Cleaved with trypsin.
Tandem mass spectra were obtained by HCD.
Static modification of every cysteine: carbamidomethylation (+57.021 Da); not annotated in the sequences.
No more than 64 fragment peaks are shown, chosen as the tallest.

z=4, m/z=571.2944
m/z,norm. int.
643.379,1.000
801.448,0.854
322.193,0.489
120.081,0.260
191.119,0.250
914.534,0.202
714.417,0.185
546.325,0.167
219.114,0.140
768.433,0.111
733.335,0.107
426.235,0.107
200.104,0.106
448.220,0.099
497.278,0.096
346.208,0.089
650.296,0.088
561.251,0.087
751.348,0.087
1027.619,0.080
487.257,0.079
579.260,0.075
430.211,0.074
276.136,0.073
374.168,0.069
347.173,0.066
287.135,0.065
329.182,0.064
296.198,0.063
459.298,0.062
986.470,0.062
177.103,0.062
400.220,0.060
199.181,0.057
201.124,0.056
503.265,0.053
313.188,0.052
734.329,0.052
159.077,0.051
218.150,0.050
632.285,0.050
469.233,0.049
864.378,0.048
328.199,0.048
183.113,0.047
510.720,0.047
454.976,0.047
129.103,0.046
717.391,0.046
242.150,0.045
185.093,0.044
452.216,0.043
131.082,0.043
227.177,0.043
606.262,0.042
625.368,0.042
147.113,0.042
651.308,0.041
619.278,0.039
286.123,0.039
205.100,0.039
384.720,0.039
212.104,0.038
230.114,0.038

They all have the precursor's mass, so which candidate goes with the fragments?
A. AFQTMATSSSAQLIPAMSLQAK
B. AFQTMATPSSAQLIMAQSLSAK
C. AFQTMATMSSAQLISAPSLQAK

Answer: C

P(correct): 99%
Annotated peaks: 643.379 = y6, 801.448 = y8, 322.193 = y6++, 120.081 = Imm-F, 191.119 = a2, 914.534 = y9, 714.417 = y7, 546.325 = y5, 219.114 = b2, 733.335 = b7-H2O, 426.235 = internal PSLQ, 200.104 = internal AQ, 448.220 = b4, 346.208 = y3, 650.296 = b6, 561.251 = b5-H2O, 751.348 = b7, 1027.619 = y10, 579.260 = b5, 430.211 = b4-H2O, 276.136 = internal FQ, 374.168 = internal SSAQ, 347.173 = b3, 287.135 = internal SAQ, 329.182 = y3-NH3, 459.298 = y4, 400.220 = internal SAQL, 199.181 = internal LI-CO, 201.124 = y2-NH3, 313.188 = y6-H2O++, 159.077 = internal SA, 218.150 = y2, 632.285 = b6-H2O, 864.378 = b8-H2O, 328.199 = y3-H2O, 129.103 = y1-H2O, 242.150 = internal QL, 185.093 = internal PS, 131.082 = internal SA-CO, 227.177 = internal LI, 625.368 = y6-H2O, 147.113 = y1, 212.104 = internal QT-H2O, 230.114 = internal QT